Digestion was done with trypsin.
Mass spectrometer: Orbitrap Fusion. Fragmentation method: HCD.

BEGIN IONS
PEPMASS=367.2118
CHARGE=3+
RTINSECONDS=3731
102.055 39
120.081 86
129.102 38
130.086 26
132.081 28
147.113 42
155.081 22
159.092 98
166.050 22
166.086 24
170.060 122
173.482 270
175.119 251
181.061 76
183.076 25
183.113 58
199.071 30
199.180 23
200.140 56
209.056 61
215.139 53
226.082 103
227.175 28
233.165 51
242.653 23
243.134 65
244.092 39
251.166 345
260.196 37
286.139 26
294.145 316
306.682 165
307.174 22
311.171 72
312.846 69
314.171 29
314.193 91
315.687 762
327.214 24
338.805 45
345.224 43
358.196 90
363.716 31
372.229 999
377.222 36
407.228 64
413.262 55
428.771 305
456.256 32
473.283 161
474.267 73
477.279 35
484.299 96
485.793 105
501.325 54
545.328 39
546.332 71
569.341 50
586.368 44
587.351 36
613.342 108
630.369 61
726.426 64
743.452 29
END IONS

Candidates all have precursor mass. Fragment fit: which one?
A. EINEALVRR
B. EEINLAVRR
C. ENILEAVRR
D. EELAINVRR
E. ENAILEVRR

C; ENILEAVRR. Matched b and y ions: 5 for A, 4 for B, 10 for C, 2 for D and 4 for E.

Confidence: secure
Fragment ions: 102.06: a1 | 175.12: y1 | 199.18: IL-CO internal | 215.14: LE-CO internal | 226.08: b2-H2O | 227.18: IL internal | 242.65: y4-NH3++ | 243.13: LE internal | 244.09: b2 | 251.17: y4++ | 306.68: y5-H2O++ | 307.17: y5-NH3++ | 314.17: LEA internal | 314.19: y2-NH3 | 315.69: y5++ | 327.21: AVR internal | 363.72: y6-NH3++ | 372.23: y6++ | 413.26: y3-NH3 | 428.77: y7++ | 456.26: EAVR internal | 477.28: y8-NH3++ | 484.30: y4-NH3 | 485.79: y8++ | 501.33: y4 | 613.34: y5-NH3 | 630.37: y5 | 726.43: y6-NH3 | 743.45: y6